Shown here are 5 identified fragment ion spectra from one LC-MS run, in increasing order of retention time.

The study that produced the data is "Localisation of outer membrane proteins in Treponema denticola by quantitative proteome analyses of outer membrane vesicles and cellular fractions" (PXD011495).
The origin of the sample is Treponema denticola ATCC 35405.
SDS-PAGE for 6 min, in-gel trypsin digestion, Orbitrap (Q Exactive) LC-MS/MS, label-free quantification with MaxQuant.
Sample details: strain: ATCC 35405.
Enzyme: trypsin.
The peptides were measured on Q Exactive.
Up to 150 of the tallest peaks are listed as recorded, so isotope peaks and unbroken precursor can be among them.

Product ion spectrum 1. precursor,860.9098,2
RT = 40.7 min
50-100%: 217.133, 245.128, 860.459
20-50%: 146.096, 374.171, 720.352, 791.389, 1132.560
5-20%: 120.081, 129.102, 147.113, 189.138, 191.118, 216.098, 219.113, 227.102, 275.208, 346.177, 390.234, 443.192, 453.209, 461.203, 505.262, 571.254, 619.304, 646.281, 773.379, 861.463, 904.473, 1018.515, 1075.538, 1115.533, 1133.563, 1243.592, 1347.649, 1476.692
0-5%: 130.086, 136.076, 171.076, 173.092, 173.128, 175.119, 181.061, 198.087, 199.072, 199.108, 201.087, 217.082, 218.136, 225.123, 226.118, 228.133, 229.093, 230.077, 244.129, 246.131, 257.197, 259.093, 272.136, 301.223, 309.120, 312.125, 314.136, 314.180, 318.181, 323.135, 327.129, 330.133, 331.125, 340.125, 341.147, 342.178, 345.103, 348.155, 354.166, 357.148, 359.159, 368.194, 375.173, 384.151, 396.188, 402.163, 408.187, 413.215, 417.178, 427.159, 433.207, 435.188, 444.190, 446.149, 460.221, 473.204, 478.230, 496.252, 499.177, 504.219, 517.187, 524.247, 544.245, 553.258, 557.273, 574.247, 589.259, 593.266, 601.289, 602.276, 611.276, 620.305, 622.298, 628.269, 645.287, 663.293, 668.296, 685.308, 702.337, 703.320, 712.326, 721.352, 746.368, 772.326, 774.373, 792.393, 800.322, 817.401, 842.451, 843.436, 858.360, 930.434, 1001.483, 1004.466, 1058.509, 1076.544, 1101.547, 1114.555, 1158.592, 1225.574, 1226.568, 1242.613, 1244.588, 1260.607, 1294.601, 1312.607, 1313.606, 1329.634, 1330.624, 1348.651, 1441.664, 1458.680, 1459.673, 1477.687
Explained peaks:
147.113,y1 +K
275.208,y2 +K
390.234,y3 +D
505.262,y4 +D
619.304,y5 +N
720.352,y6 +T
791.389,y7 +A
904.473,y8 +I
1018.515,y9 +N
1075.538,y10 +G
1132.560,y11 +G
1260.607,y12 +Q
1347.649,y13 +S
1476.692,y14 +E
774.373,y15 2+ +A
245.128,b2 +[Delta:H(2)C(2)]-FA
374.171,b3 +E
461.203,b4 +S
589.259,b5 +Q
646.281,b6 +G
930.434,b9 +GNI
129.102,y1-H2O
130.086,y1-NH3
257.197,y2-H2O
601.289,y5-H2O
602.276,y5-NH3
702.337,y6-H2O
703.320,y6-NH3
773.379,y7-H2O
1058.509,y10-NH3
1114.555,y11-H2O
1115.533,y11-NH3
1242.613,y12-H2O
1243.592,y12-NH3
622.298,y12-NH3 2+
1329.634,y13-H2O
1330.624,y13-NH3
1458.680,y14-H2O
443.192,b4-H2O
571.254,b5-H2O
628.269,b6-H2O
800.322,b8-NH3
146.096,a1
217.133,a2
346.177,a3
433.207,a4
173.092,int. AT
198.087,int. SQ-H2O
199.072,int. ES-H2O
201.087,int. AE
216.098,int. SQ
217.082,int. ES
228.133,int. NI
229.093,int. GGN
230.077,int. ND
244.129,int. DK
331.125,int. TND
342.178,int. GGNI
345.103,int. NDD
357.148,int. QGGN
402.163,int. ESQG
446.149,int. TNDD
120.081,imm. F
218.136,a2 13C
246.131,b2 13C
375.173,b3 13C
620.305,y5 13C
721.352,y6 13C
792.393,y7 13C
1076.544,y10 13C
1133.563,y11 13C
1244.588,y12-NH3 13C
1348.651,y13 13C
1459.673,y14-H2O 13C
1477.687,y14 13C
Sequence: [Delta:H(2)C(2)]-FAESQGGNIATNDDKK, high, 90%
Mass error: -0.8 ppm
Species: Treponema denticola

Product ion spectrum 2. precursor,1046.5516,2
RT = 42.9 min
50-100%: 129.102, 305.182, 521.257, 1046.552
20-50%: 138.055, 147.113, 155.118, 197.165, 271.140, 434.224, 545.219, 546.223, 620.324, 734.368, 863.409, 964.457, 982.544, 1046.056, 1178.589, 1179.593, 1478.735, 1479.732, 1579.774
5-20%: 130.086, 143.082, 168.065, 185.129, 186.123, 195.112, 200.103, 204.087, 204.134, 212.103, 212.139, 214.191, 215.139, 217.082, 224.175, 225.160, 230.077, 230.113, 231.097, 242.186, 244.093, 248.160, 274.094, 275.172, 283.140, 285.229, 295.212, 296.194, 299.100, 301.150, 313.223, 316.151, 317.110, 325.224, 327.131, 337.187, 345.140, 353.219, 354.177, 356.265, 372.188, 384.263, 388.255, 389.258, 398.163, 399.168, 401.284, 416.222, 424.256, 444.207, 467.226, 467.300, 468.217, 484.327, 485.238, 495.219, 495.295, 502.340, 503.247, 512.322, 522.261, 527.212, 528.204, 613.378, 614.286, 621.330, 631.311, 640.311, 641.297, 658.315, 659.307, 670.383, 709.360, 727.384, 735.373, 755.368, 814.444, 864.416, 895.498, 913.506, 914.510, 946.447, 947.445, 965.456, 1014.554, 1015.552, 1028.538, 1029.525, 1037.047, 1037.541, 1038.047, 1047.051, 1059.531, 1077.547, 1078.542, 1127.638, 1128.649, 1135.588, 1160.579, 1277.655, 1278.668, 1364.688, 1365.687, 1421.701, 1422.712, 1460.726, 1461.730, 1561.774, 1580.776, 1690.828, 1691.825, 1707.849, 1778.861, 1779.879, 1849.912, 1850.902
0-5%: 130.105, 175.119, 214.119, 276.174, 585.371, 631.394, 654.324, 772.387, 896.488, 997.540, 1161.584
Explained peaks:
147.113,y1 +K
248.160,y2 +T
305.182,y3 +G
434.224,y4 +E
521.257,y5 +S
620.324,y6 +V
734.368,y7 +N
863.409,y8 +E
964.457,y9 +T
1077.547,y10 +L
1178.589,y11 +T
1277.655,y12 +V
1364.688,y13 +S
1421.701,y14 +G
1478.735,y15 +G
1579.774,y16 +T
1707.849,y17 +Q
1778.861,y18 +A
1849.912,y19 +A
242.186,b2 +KI
313.223,b3 +A
384.263,b4 +A
512.322,b5 +Q
670.383,b7 +TG
814.444,b9 +GS
913.506,b10 +V
1014.554,b11 +T
1127.638,b12 +L
129.102,y1-H2O
130.086,y1-NH3
503.247,y5-H2O
946.447,y9-H2O
1059.531,y10-H2O
1160.579,y11-H2O
1460.726,y15-H2O
1561.774,y16-H2O
1690.828,y17-NH3
224.175,b2-H2O
225.160,b2-NH3
295.212,b3-H2O
296.194,b3-NH3
495.295,b5-NH3
895.498,b10-H2O
896.488,b10-NH3
997.540,b11-NH3
727.384,b15-H2O 2+
214.191,a2
285.229,a3
356.265,a4
484.327,a5
1037.047,parent-H2O 2+
1037.541,parent-NH3 2+
1046.056,parent 2+
143.082,int. AA
185.129,int. IA
186.123,int. NV-CO
200.103,int. AQ
212.103,int. QT-H2O
214.119,int. NV
215.139,int. TL
217.082,int. SE
230.113,int. QT
231.097,int. TE
244.093,int. EN
271.140,int. AAQ
283.140,int. AQT-H2O
301.150,int. AQT
316.151,int. VSE
327.131,int. TEN-H2O
345.140,int. TEN
372.188,int. AAQT
444.207,int. TENV
130.105,y1-H2O 13C
522.261,y5 13C
621.330,y6 13C
735.373,y7 13C
864.416,y8 13C
914.510,b10 13C
947.445,y9-H2O 13C
965.456,y9 13C
1015.552,b11 13C
1038.047,parent-NH3 2+ 13C
1046.552,parent 2+ 13C
1047.051,parent 2+ 13C2
1078.542,y10 13C
1128.649,b12 13C
1161.584,y11-H2O 13C
1179.593,y11 13C
1278.668,y12 13C
1365.687,y13 13C
1422.712,y14 13C
1461.730,y15-H2O 13C
1479.732,y15 13C
1580.776,y16 13C
1691.825,y17-NH3 13C
1779.879,y18 13C
1850.902,y19 13C
Sequence: KIAAQTGGSVTLTENVSEGTK picked at isotope +1, very high, 99%
Molecular formula: C87H151N25O34
Species: Treponema denticola

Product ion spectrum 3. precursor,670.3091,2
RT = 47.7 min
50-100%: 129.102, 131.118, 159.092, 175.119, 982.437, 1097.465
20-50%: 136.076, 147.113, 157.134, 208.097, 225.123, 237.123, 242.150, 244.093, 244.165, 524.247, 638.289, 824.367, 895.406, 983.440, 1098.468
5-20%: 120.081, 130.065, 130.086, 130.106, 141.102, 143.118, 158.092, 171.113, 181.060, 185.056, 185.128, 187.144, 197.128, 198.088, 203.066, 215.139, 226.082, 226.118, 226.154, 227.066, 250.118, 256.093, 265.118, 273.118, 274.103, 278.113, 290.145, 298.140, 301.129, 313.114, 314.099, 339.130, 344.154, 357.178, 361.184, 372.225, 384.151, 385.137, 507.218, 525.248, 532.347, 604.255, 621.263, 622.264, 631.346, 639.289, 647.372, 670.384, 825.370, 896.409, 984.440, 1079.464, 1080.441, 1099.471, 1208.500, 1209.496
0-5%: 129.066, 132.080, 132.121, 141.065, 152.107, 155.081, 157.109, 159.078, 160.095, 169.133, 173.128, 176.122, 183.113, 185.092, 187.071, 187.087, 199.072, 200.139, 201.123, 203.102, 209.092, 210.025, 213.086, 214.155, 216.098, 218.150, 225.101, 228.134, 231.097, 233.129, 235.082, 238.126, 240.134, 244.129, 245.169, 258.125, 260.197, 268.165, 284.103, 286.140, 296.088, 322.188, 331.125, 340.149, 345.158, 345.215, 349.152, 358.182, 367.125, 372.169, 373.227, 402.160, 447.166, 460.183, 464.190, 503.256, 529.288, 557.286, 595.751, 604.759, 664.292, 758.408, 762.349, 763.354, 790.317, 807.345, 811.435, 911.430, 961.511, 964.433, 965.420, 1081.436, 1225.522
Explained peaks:
175.119,y1 +R
290.145,y2 +D
361.184,y3 +A
524.247,y4 +Y
638.289,y5 +N
824.367,y6 +W
895.406,y7 +A
982.437,y8 +S
1097.465,y9 +D
1225.522,y10 +Q
242.150,b2 +LQ
357.178,b3 +D
157.109,y1-H2O
158.092,y1-NH3
273.118,y2-NH3
344.154,y3-NH3
507.218,y4-NH3
621.263,y5-NH3
807.345,y6-NH3
964.433,y8-H2O
965.420,y8-NH3
1080.441,y9-NH3
1208.500,y10-NH3
604.255,y10-H2O 2+
225.123,b2-NH3
340.149,b3-NH3
214.155,a2
141.065,int. SA-H2O
159.078,int. SA
185.056,int. DS-H2O
187.071,int. AD
203.066,int. DS
216.098,int. QD-CO
244.093,int. QD
250.118,int. NY-CO
256.093,int. DSA-H2O
258.125,int. AW
274.103,int. DSA
278.113,int. NY
301.129,int. WN
313.114,int. QDS-H2O
331.125,int. QDS
345.158,int. SAW
349.152,int. NYA
372.169,int. AWN
402.160,int. QDSA
460.183,int. DSAW
464.190,int. WNY
136.076,imm. Y
159.092,imm. W
160.095,imm. W 13C
176.122,y1 13C
358.182,b3 13C
525.248,y4 13C
604.759,y10-H2O 2+ 13C
622.264,y5-NH3 13C
639.289,y5 13C
825.370,y6 13C
896.409,y7 13C
983.440,y8 13C
984.440,y8 13C2
1081.436,y9-NH3 13C
1098.468,y9 13C
1099.471,y9 13C2
1209.496,y10-NH3 13C
Sequence: LQDSAWNYADR picked at isotope +1, very high, 99%
Molecular formula: C58H83N17O20
Species: Treponema denticola

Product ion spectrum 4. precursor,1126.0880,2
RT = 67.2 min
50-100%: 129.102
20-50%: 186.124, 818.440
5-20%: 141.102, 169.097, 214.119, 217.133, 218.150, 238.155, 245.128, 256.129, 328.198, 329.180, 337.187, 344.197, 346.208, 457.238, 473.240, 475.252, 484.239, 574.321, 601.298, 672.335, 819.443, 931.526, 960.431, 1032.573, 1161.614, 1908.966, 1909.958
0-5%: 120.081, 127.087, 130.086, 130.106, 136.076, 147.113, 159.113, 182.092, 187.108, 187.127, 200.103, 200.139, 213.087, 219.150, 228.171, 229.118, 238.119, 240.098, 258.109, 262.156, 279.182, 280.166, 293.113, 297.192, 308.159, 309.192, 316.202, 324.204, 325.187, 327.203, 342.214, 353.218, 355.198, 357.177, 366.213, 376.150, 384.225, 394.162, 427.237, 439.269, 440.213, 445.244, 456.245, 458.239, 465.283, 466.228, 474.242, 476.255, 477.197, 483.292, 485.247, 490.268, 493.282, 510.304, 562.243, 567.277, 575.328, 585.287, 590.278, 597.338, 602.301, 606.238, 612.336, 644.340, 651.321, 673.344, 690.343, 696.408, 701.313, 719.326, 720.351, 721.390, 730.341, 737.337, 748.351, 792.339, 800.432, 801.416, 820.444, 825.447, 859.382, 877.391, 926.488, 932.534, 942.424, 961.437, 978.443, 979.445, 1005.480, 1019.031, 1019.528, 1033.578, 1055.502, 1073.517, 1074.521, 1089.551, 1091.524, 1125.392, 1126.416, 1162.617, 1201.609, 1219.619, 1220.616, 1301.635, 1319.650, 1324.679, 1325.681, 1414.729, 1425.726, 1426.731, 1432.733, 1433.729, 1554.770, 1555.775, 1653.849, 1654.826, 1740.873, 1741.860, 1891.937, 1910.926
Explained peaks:
147.113,y1 +K
218.150,y2 +A
346.208,y3 +Q
475.252,y4 +E
574.321,y5 +V
721.390,y6 +F
818.440,y7 +P
931.526,y8 +L
1032.573,y9 +T
1161.614,y10 +E
1324.679,y11 +Y
1425.726,y12 +T
1554.770,y13 +E
1653.849,y14 +V
1740.873,y15 +S
1908.966,y17 +PA
1019.031,y18 2+ +K
214.119,b2 +NV
342.214,b3 +K
439.269,b4 +P
510.304,b5 +A
597.338,b6 +S
696.408,b7 +V
825.447,b8 +E
926.488,b9 +T
1089.551,b10 +Y
1319.650,b12 +ET
1432.733,b13 +L
129.102,y1-H2O
130.086,y1-NH3
200.139,y2-H2O
328.198,y3-H2O
329.180,y3-NH3
457.238,y4-H2O
800.432,y7-H2O
801.416,y7-NH3
1891.937,y17-NH3
324.204,b3-H2O
325.187,b3-NH3
493.282,b5-NH3
1301.635,b12-H2O
651.321,b12-H2O 2+
1414.729,b13-H2O
186.124,a2
141.102,int. PA-CO
159.113,int. SV-CO
169.097,int. PA
187.108,int. SV
200.103,int. QA
217.133,int. PF-CO
228.171,int. VK
229.118,int. VE
238.119,int. PAS-H2O
240.098,int. EQ-H2O
245.128,int. PF
256.129,int. PAS
258.109,int. EQ
293.113,int. YE
297.192,int. KPA
344.197,int. PFV
355.198,int. PASV
357.177,int. VEQ
376.150,int. ETY-H2O
384.225,int. KPAS
394.162,int. ETY
473.240,int. PFVE
484.239,int. PASVE
585.287,int. PASVET
601.298,int. PFVEQ
672.335,int. PFVEQA
120.081,imm. F
136.076,imm. Y
130.106,y1-H2O 13C
187.127,a2 13C
458.239,y4-H2O 13C
474.242,int. PFVE 13C
476.255,y4 13C
485.247,int. PASVE 13C
575.328,y5 13C
602.301,int. PFVEQ 13C
673.344,int. PFVEQA 13C
819.443,y7 13C
820.444,y7 13C2
932.534,y8 13C
1019.528,y18 2+ 13C
1033.578,y9 13C
1162.617,y10 13C
1325.681,y11 13C
1426.731,y12 13C
1433.729,b13 13C
1555.775,y13 13C
1909.958,y17 13C
Sequence: NVKPASVETYETLPFVEQAK picked at isotope +1, very high, 99%
Molecular formula: C102H160N24O33
Species: Treponema denticola

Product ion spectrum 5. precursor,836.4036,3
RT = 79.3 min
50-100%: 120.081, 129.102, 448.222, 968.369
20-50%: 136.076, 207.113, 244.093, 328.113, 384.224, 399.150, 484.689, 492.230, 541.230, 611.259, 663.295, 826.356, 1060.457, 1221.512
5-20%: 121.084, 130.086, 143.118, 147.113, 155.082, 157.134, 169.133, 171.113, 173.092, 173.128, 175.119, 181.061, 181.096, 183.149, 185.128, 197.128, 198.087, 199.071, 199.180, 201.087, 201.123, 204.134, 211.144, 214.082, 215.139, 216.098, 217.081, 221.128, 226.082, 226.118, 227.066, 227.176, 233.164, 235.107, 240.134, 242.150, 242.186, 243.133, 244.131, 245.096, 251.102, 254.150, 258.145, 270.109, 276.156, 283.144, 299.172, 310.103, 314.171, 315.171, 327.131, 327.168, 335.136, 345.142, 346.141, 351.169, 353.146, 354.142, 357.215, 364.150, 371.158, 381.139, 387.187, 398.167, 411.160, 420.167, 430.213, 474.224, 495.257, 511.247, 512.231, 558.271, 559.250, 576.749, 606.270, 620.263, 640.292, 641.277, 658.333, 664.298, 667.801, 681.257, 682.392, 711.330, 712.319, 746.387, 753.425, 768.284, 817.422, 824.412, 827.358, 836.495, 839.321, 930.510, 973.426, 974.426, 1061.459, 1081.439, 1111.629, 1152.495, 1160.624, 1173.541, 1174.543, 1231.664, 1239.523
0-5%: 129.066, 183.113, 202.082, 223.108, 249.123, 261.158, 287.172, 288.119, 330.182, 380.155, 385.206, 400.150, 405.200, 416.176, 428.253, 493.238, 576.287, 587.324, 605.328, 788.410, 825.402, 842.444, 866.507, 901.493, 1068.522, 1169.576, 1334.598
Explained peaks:
147.113,y1 +K
276.156,y2 +E
405.200,y3 +E
492.230,y4 +S
606.270,y5 +N
663.295,y6 +G
826.356,y7 +Y
973.426,y8 +F
1060.457,y9 +S
1173.541,y10 +I
711.330,y12 2+ +TF
244.093,b2 +QD
345.142,b3 +T
416.176,b4 +A
129.102,y1-H2O
130.086,y1-NH3
258.145,y2-H2O
387.187,y3-H2O
474.224,y4-H2O
226.082,b2-H2O
227.066,b2-NH3
327.131,b3-H2O
328.113,b3-NH3
398.167,b4-H2O
399.150,b4-NH3
511.247,b5-H2O
512.231,b5-NH3
640.292,b6-H2O
641.277,b6-NH3
712.319,b7-NH3
824.412,b8-H2O
825.402,b8-NH3
1068.522,b10-NH3
1169.576,b11-NH3
658.333,b12-H2O 2+
216.098,a2
155.082,int. TA-H2O
157.134,int. AL-CO
173.092,int. TA
173.128,int. IS-CO
183.113,int. IS-H2O
185.128,int. AL
199.071,int. DT-H2O
201.087,int. EA
201.123,int. IS
202.082,int. NS
207.113,int. SF-CO
215.139,int. LE-CO
217.081,int. DT
221.128,int. TF-CO
233.164,int. FI-CO
235.107,int. SF
242.186,int. LK
243.133,int. LE
244.131,int. KD
249.123,int. TF
261.158,int. FI
270.109,int. DTA-H2O
288.119,int. DTA
314.171,int. ALE
335.136,int. YGN
346.141,int. DTF-H2O
357.215,int. LKD
364.150,int. DTF
385.206,int. ALEA
428.253,int. ALKD
495.257,int. FISF
120.081,imm. F
136.076,imm. Y
121.084,imm. F 13C
400.150,b4-NH3 13C
493.238,y4 13C
664.298,y6 13C
827.358,y7 13C
974.426,y8 13C
1061.459,y9 13C
1174.543,y10 13C
Sequence: QDTALEALKDTFISFYGNSEEK picked at isotope +1, very high, 99%
Molecular formula: C111H168N26O40
Species: Treponema denticola